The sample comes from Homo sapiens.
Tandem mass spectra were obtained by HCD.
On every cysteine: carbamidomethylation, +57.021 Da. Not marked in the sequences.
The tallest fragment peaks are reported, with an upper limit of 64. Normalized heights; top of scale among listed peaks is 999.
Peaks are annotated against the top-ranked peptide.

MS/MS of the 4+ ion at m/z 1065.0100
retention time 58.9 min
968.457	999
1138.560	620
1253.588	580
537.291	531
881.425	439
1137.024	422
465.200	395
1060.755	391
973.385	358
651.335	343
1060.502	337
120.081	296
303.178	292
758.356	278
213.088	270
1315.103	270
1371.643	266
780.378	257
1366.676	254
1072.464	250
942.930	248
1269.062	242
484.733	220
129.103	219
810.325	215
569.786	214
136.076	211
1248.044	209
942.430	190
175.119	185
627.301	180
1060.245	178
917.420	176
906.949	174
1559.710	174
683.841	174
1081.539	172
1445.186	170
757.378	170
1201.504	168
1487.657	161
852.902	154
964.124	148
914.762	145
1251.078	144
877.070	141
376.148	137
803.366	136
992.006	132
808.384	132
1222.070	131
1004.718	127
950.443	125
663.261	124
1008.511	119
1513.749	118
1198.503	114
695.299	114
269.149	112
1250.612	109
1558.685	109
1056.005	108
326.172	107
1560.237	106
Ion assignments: y_1 +R 175.119, y_3 +GA 303.178, y_5 +PH 537.291, y_5++ 269.149, y_6 +N 651.335, y_6++ 326.172, y_7 +E 780.378, y_8 +T 881.425, y_9 +S 968.457, y_9++ 484.733, y_10 +L 1081.539, y_11 +G 1138.560, y_11++ 569.786, y_12 +D 1253.588, y_12++ 627.301, y_13 +L 1366.676, y_13++ 683.841, y_14 +F 1513.749, y_14++ 757.378, y_17++ +GEL 906.949, y_19++ +GL 992.006, b_28++ 1560.237, y_9-H2O 950.443, b_16-NH3++ 942.430, precursor-H2O++++ 1060.502, precursor-NH3++++ 1060.755, immonium F 120.081, b_16-NH3++ iso1 942.930
Ranked matches:
- (+42.01)-KARNIRLSEAACEDEDSASEGLGELFLDGLSTENPHGAR (good, 90%)
Modifications: acetylation on the N-terminus
Error: +1.6 ppm
Share of listed intensity explained: 54%
Protein match: Tetratricopeptide repeat protein 4 (TTC4, O95801)
Order taken from the database: K1-E20, G21-L22, G23-L25, P35-H36, G37-A38